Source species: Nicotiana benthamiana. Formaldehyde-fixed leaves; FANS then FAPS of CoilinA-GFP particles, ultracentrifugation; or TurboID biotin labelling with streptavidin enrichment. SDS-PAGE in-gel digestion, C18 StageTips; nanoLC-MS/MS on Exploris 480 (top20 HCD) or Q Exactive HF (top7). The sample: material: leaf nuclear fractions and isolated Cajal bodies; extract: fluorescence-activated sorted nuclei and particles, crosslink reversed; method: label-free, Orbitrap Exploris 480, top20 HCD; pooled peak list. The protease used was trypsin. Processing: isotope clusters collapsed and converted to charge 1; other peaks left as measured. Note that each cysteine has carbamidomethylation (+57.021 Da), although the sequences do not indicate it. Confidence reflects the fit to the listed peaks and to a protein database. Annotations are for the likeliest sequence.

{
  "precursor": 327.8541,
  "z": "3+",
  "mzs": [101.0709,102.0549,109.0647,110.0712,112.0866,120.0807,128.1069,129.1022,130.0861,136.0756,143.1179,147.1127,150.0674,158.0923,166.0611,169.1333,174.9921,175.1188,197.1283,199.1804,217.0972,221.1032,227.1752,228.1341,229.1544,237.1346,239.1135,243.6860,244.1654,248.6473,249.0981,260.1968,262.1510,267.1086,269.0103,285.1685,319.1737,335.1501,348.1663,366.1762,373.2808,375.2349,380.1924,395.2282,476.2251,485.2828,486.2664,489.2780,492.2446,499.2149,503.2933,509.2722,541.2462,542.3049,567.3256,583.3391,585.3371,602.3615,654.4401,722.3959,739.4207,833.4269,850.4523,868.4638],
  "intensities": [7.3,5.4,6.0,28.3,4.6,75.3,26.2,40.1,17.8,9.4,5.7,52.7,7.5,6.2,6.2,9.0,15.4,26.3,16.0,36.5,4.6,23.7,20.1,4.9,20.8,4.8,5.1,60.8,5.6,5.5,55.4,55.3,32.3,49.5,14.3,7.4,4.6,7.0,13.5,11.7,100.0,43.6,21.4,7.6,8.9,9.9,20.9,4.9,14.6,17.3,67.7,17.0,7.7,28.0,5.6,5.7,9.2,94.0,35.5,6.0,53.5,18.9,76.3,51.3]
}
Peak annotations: y1 175.1188, y2 262.1510, y3 375.2349, y4 503.2933, y5 602.3615, y6 739.4207, y7 868.4638, b3 380.1924, y1-NH3 158.0923, y4-H2O 485.2828, y4-NH3 486.2664, y5-NH3 585.3371, y6-NH3 722.3959, y7-H2O 850.4523, int. EHV-H2O 348.1663, int. EHV 366.1762, imm. Q 101.0709, imm. E 102.0549, imm. H 110.0712, imm. R-NH3 112.0866
Assignment: IEHVQLSR
Conf.: near certain, 99%
Other contenders: n/a
Modifications: none | Molecular formula: C42H72N14O13 | Intensity explained: 38% | Precursor neutral mass: 980.540 Da